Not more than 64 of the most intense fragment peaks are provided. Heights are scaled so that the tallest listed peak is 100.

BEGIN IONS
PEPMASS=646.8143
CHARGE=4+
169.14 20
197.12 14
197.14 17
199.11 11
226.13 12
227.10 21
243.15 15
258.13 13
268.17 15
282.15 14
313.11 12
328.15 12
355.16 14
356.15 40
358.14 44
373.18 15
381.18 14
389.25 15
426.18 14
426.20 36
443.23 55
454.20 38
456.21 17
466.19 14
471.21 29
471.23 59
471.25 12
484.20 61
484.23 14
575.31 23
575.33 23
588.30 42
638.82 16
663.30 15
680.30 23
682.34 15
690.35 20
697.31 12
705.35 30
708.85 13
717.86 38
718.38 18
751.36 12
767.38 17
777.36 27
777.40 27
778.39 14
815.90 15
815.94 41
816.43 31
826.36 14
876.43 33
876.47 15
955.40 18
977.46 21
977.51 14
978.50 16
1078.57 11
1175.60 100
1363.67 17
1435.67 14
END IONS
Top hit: AGDNIPEEQPVASTPTTVSDGENKK
Probability: 99%
Also possible: none close
Elemental formula: C107H174N30O44
Monoisotopic mass: 2583.2300 Da
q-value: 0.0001
Source protein: Thioredoxin-related transmembrane protein 2 (TMX2, Q9Y320)
Location: 270-294
Precursor neutral mass: 2583.228 Da
Interpreted peaks: y3 389.25, y5 575.31, y6 690.35, y7 777.36, y8 876.43, y11 1175.60, y11++ 588.30, y12++ 638.82, y13 1363.67, y13++ 682.34, y14++ 717.86, y15++ 767.38, y16++ 815.90, y20+++ 705.35, b4 358.14, b5 471.23, b7 697.31, b8 826.36, y14-H2O++ 708.85, b5-NH3 454.20, b7-NH3 680.30, int(PE) 227.10, int(PEE) 356.15, int(PEEQ) 484.20

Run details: The sample material stems from Homo sapiens. Deep one-shot shotgun proteome profiling of an adult human dermal fibroblast cell line using a two-meter monolithic silica C18 capillary column without prefractionation. Triplicate measurements were merged to build a customised protein database for a project on iPS cells. Proteins were digested with trypsin. Analysis was carried out on TripleTOF 5600.